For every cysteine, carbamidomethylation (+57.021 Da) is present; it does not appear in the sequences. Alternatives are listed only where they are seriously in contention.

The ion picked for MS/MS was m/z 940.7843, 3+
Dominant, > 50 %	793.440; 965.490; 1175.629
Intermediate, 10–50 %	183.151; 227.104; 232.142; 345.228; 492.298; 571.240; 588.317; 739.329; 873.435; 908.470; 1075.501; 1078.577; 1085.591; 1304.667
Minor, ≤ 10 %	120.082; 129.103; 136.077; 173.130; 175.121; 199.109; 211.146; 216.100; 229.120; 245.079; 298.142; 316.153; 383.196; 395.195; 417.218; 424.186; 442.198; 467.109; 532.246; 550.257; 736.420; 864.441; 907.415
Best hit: LDSFSLDEPAPESQEPIGDGPFFIGR
Conf.: firm
Formula: C127H186N30O43 | Error: +0.7 ppm | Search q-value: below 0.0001 | Source protein: E3 ubiquitin-protein ligase (LOC113498820, A0A7E5W2M6) | Protein positions: 1144-1169 | Species: Trichoplusia ni | Order taken from the database: L1-D2, F4-S5, L6-E8, P9-A10, P11-Q14, P21-F22
Peak labels:
- 1175.629: y11
- 793.440: y7
- 965.490: y9
- 183.151: internal PI-28
- 571.240: internal PESQE
- 588.317: y11^2
- 232.142: y2
- 1078.577: y10
- 227.104: internal EP
- 1304.667: y12
- 873.435: y16^2
- 1075.501: b10
- 345.228: y3
- 908.470: y8
- 492.298: y4
- 316.153: b3
- 907.415: b8
- 736.420: y6
- 211.146: internal PI
- 175.121: y1
- 442.198: internal PESQ
- 216.100: internal SQ
- 383.196: internal PIGD
- 550.257: b5
- 229.120: b2
- 532.246: b5-18
- 120.082: imm(F)
- 199.109: internal EP-28
- 245.079: internal DE
- 395.195: internal EPAP
- 298.142: b3-18

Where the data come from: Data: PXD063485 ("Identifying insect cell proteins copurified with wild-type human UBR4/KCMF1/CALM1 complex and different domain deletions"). The material is from Trichoplusia ni. Experimental condition: strain: High Five cells; material: purified recombinant human UBR4/KCMF1/CALM1 complex with copurified insect proteins; extract: HisTrap affinity and size-exclusion purification. Proteins were proteolysed with trypsin. MS/MS on Orbitrap Exploris 480, fragmentation by HCD.